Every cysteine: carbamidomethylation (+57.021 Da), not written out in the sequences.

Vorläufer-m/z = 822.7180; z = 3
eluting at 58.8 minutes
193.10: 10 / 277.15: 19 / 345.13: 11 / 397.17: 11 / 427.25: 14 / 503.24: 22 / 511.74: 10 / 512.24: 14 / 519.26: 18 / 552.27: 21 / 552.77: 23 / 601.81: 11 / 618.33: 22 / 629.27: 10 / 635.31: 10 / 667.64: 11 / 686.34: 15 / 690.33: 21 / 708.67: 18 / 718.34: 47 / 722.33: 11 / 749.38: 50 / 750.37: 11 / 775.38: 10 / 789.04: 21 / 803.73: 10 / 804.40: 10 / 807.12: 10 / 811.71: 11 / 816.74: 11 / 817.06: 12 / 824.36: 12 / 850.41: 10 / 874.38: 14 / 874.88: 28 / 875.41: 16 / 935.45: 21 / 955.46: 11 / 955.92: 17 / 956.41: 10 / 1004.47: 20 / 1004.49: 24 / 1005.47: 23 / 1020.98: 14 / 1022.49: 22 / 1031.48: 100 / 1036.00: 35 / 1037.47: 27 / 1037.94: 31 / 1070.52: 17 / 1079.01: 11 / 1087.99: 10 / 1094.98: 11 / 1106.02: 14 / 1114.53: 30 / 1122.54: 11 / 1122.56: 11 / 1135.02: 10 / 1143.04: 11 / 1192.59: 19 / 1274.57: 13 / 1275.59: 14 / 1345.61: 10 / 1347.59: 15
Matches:
1. NHPAVVMWSVANEPASHLESAGY	99%
Mods: none
Formula: C109H160N30O34S
Monoisotopic mass: 2465.1434 Da
Mass error: -4.5 ppm
Explained intensity: 49%
Backbone bonds with an ion: 12 of 22
Protein match: Beta-glucuronidase (GUSB, P08236)
Protein positions: 439-461
Taxon: Homo sapiens
Precursor neutral mass: 2465.132 Da
Order not fixed by the main ion series: N1-V5, N12-E13, P14-E19
Labelled peaks: 397.17: y4, 503.24: b9-NH3++, 511.74: b9++, 519.26: b5, 552.27: b10-H2O++, 552.77: b10-NH3++, 618.33: b6, 629.27: y12-NH3++, 718.34: b13++, 749.38: b7, 817.06: precursor-NH3+++, 935.45: b8, 1004.49: b9-H2O, 1005.47: b9-NH3, 1022.49: b9, 1031.48: y10, 1070.52: b20-NH3++, 1079.01: b20++, 1106.02: b21-NH3++, 1114.53: b21++, 1143.04: b22++, 1192.59: b11, 1274.57: y12, 1345.61: y13

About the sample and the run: organism=Homo sapiens. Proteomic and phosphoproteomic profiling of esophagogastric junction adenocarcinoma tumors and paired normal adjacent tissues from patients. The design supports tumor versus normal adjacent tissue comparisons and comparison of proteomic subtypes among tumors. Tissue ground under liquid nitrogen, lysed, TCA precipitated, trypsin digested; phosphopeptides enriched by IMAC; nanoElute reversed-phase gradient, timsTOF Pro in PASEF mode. Recorded for this sample: material: esophagogastric junction tissue. Proteolytic enzyme: trypsin.